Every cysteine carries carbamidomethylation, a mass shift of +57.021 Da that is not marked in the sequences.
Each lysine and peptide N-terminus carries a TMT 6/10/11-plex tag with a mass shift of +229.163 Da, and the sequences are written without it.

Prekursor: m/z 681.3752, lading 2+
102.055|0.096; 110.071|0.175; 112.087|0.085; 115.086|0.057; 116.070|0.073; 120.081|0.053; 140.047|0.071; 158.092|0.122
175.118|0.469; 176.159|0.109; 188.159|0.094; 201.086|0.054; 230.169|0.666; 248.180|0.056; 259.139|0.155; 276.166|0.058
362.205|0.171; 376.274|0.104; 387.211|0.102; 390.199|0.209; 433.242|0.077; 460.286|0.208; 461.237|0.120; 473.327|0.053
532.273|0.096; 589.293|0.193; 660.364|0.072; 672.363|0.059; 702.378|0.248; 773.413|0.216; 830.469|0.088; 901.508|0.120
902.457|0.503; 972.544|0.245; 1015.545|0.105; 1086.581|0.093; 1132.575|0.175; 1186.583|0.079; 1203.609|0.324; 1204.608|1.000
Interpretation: CAAGLAELATR 0.99
Mods: only the fixed ones | Calculated mass: 1360.7336 Da | Precursor neutral mass: 1360.736 Da | Residues the ladder does not order: none
Annotated peaks:
| m/z | ion |
|---|---|
| 175.118 | y1 |
| 276.166 | y2 |
| 460.286 | y4 |
| 660.364 | y6 |
| 830.469 | y8 |
| 901.508 | y9 |
| 972.544 | y10 |
| 390.199 | b1 |
| 461.237 | b2 |
| 532.273 | b3 |
| 589.293 | b4 |
| 702.378 | b5 |
| 773.413 | b6 |
| 902.457 | b7 |
| 1015.545 | b8 |
| 1086.581 | b9 |
| 158.092 | y1-NH3 |
| 259.139 | y2-NH3 |
| 362.205 | a1 |
| 433.242 | a2 |
| 672.363 | prec-H2O^2+ |
| 201.086 | int(AE) |
| 102.055 | immonium E |
| 112.087 | immonium R-NH3 |
| 230.169 | tag ion |

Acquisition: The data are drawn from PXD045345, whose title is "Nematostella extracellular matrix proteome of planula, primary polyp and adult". Sample: Nematostella vectensis. The sample: material: decellularized mesoglea (extracellular matrix). The digestion used trypsin. The instrument was Q Exactive.